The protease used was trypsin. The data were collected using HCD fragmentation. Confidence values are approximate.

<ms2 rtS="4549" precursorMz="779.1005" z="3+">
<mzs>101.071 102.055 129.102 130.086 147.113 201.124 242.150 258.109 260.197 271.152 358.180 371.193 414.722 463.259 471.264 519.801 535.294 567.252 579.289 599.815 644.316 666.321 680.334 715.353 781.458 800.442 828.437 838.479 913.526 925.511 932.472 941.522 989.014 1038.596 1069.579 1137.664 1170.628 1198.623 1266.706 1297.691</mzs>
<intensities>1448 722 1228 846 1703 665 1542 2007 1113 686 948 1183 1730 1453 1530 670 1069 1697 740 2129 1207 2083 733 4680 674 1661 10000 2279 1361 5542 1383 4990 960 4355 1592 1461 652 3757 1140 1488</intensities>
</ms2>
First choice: NRPFEAIIQEVISGGHDLVLK
Match probability: 0.99
Calculated mass: 2334.2696 Da
Mass error: +4.3 ppm
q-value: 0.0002
Precursor neutral mass: 2334.280 Da
Fragment matches: 101.07 is Q immonium, 102.06 is E immonium, 129.10 is y_1-H2O, 130.09 is y_1-NH3, 147.11 is y_1, 201.12 is int IS, 242.15 is int IQ, 258.11 is int QE, 260.20 is y_2, 271.15 is b_2, 358.18 is b_6++, 371.19 is int IQE, 414.72 is b_7++, 463.26 is y_9++, 471.26 is b_8++, 519.80 is y_10++, 535.29 is b_9++, 599.82 is b_10++, 644.32 is b_5, 715.35 is b_6, 781.46 is y_7, 800.44 is a_7, 828.44 is b_7, 838.48 is y_8, 913.53 is a_8, 925.51 is y_9, 932.47 is b_17++, 941.52 is b_8, 989.01 is b_18++, 1038.60 is y_10, 1069.58 is b_9, 1137.66 is y_11, 1170.63 is a_10, 1198.62 is b_10, 1266.71 is y_12, 1297.69 is b_11